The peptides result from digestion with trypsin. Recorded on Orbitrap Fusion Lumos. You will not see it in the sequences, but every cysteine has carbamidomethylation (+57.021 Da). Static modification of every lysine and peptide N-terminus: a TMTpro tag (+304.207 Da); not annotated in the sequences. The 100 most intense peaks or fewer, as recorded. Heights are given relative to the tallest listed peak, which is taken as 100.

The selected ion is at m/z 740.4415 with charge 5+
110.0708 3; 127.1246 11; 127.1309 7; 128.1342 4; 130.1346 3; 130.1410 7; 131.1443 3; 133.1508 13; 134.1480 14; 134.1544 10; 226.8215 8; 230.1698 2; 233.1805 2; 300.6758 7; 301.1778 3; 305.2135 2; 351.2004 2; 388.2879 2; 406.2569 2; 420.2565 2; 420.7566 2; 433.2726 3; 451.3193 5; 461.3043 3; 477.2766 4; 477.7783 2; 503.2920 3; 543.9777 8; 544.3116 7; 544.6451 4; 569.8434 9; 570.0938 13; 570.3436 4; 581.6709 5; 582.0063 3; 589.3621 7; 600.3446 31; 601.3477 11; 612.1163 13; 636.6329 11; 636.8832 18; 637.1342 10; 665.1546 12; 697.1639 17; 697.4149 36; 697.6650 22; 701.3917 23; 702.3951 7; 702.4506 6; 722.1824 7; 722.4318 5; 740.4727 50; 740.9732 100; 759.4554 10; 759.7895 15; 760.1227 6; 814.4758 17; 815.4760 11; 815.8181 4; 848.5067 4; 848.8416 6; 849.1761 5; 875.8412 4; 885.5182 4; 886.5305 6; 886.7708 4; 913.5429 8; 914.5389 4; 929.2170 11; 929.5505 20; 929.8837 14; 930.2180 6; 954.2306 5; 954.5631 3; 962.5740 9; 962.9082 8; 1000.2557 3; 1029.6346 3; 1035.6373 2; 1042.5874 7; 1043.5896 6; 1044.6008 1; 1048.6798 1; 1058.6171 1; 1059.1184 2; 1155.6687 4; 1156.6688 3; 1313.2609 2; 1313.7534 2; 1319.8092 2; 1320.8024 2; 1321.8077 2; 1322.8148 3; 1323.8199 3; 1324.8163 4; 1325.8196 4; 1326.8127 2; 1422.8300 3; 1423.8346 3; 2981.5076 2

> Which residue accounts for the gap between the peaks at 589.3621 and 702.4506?
Difference 113.0885, in line with leucine or isoleucine (L/I) (residue mass 113.0841).

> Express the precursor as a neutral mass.
3697.171 Da = 5 × (m/z − 1.00728).

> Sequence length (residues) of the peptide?
25 residues.

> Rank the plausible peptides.
GVQLHNEKDLTKPAVLEVITPTQVR - 99%

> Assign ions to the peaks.
y4 (503.2920), y5 (600.3446), y5++ (300.6758), y6 (701.3917), y6++ (351.2004), y7 (814.4758), y8 (913.5429), y9 (1042.5874), y10 (1155.6687), y13 (1422.8300), b2 (461.3043), b3 (589.3621), b4 (702.4506), b5++ (420.2565), b6++ (477.2766), b9+++ (543.9777), b10+++ (581.6709), b12+++ (759.4554), b15+++ (848.5067), b17+++ (929.2170), H immonium (110.0708), intact tag (305.2135), reporter (127.1246), reporter (127.1309), reporter (128.1342), reporter (130.1346), reporter (130.1410), reporter (131.1443), reporter (133.1508), reporter (134.1480), reporter (134.1544), y5++ 13C (301.1778), b5++ 13C (420.7566), b6++ 13C (477.7783), b9+++ 13C (544.3116), b9+++ 13C2 (544.6451), b10+++ 13C (582.0063), y5 13C (601.3477), y6 13C (702.3951), b12+++ 13C (759.7895), b12+++ 13C2 (760.1227), y7 13C (815.4760), b15+++ 13C (848.8416), b15+++ 13C2 (849.1761), y8 13C (914.5389), b17+++ 13C (929.5505), b17+++ 13C2 (929.8837), b17+++ 13C3 (930.2180), y9 13C (1043.5896), y9 13C2 (1044.6008), y10 13C (1156.6688), y13 13C (1423.8346)